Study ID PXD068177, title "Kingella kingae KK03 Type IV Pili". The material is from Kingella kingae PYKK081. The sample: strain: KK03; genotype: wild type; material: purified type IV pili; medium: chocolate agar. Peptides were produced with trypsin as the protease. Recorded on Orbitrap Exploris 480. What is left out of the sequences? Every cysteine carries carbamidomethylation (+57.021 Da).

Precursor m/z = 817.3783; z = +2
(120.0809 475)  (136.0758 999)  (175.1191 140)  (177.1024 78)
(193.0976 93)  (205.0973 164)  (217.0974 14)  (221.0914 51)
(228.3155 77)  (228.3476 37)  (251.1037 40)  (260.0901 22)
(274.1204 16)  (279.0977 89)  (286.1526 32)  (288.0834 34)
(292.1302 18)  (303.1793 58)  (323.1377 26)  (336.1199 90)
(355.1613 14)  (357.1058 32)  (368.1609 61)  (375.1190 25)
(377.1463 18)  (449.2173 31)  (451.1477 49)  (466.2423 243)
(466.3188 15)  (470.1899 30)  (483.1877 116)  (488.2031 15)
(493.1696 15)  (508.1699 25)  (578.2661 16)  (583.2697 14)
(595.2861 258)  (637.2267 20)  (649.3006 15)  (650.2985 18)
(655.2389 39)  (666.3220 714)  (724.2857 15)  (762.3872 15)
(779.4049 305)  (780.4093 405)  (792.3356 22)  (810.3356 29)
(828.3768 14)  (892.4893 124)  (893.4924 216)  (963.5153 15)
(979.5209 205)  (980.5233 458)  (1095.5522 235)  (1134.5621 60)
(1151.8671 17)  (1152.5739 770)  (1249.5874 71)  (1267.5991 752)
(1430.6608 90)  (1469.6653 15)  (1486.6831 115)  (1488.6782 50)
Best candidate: FGYDGDSLLAEYQR
Assignment confidence: very high
Mods: none
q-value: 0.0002
Neutral mass: 1632.742 Da
Matched peaks: 120.0809 F immonium, 136.0758 Y immonium, 175.1191 y1, 177.1024 a2, 193.0976 int. GY-CO, 205.0973 b2, 221.0914 int. GY, 251.1037 int. YD-CO, 260.0901 int. GDS, 279.0977 int. YD, 286.1526 y2-NH3, 288.0834 int. DGD, 292.1302 int. YQ, 303.1793 y2, 336.1199 int. GYD, 368.1609 b3, 449.2173 y3-NH3, 451.1477 int. YDGD, 466.2423 y3, 483.1877 b4, 595.2861 y4, 637.2267 b6-H2O, 649.3006 y5-NH3, 655.2389 b6, 666.3220 y5, 779.4049 y6, 892.4893 y7, 979.5209 y8, 1469.6653 y13-NH3, 1486.6831 y13